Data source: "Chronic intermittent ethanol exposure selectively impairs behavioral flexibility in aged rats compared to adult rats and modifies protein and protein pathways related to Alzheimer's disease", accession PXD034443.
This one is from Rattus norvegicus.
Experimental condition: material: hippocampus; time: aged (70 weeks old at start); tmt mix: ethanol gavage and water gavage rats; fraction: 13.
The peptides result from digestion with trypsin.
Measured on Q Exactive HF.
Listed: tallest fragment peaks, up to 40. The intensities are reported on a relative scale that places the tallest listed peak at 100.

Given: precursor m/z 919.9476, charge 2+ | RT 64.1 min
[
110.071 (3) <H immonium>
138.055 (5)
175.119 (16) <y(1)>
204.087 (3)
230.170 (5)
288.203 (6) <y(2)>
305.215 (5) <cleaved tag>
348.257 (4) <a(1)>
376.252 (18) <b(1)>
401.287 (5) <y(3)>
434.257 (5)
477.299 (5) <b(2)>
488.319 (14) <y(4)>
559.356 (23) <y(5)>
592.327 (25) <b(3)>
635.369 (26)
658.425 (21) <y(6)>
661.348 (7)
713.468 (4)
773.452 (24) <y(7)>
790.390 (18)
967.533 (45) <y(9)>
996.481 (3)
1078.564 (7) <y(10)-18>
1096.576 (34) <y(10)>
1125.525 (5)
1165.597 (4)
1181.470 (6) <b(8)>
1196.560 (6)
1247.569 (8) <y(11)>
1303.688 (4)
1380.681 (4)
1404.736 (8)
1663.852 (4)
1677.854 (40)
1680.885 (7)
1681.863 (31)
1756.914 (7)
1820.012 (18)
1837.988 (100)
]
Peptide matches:
- [TMTpro]-ATDC[Trioxidation]EGHDVASLLR - 90%
Mods: a TMTpro tag on the N-terminus and trioxidation on C4
Theoretical neutral mass: 1837.8801 Da
Precursor mass error: +0.3 ppm
Bonds covered: 12 of 13
Order taken from the database: G6-H7